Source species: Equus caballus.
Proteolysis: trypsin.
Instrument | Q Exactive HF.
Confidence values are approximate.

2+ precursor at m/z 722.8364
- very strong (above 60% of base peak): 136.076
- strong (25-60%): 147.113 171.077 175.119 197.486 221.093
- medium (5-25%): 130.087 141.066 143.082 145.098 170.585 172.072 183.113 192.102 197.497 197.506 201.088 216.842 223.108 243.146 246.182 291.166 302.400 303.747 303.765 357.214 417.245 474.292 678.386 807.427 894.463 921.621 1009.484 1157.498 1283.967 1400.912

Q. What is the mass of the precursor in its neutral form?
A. 1443.658 Da. Working: subtract the proton mass 1.00728 from the m/z, then multiply by 2.

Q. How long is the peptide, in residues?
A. Residues: 13.

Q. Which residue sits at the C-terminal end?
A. Lysine, i.e. K.

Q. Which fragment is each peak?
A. 136.076 Y immonium, 147.113 y(1), 221.093 b(2), 246.182 y(2), 130.087 y(1)-NH3, 894.463 y(8), 172.072 internal GN, 357.214 y(3)-H2O, 678.386 y(6), 1009.484 y(9), 474.292 y(4), 807.427 y(7)

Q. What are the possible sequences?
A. YGNTDSEGFVEVK
Match probability: 99%

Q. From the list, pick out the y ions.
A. y1, y2, y4, y6, y7, y8 and y9.

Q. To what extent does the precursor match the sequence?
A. The error is +4.5 ppm, given a calculated m/z of 722.8332.